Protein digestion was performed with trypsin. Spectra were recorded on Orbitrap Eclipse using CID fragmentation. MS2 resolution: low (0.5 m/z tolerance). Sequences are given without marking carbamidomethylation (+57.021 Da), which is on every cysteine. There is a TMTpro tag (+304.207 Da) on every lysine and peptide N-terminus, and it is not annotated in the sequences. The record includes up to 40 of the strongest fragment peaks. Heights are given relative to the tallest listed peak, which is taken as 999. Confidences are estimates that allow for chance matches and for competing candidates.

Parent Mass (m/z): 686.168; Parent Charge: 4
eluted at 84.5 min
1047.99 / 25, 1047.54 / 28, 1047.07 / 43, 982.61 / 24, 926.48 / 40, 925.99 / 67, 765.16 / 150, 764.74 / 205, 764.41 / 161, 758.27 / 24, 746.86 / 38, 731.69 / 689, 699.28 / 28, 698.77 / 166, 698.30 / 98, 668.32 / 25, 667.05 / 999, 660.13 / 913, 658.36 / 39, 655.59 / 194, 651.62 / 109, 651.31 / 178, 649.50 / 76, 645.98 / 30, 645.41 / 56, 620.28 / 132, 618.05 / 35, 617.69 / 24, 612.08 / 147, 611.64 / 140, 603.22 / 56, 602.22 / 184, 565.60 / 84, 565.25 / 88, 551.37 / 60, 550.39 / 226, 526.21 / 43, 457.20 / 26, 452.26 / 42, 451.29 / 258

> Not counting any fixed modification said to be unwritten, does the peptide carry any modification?
No reportable modification.

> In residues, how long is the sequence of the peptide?
17 residues long.

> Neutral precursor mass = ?
Result 2740.643 Da; calc: (m/z − 1.00728) × 4.

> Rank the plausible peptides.
* IKEEDGIVTGTVIEVVK | high

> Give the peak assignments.
451.29 = y1, 452.26 = y1 M+1, 550.39 = y2, 551.37 = y2 M+1, 649.50 = y3, 731.69 = y11 2+, 746.86 = b8 2+, 925.99 = b12 2+, 982.61 = b13 2+, 1047.07 = b14 2+

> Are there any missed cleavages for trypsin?
After K2; 1 in total.

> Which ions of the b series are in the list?
b8, b12, b13 and b14.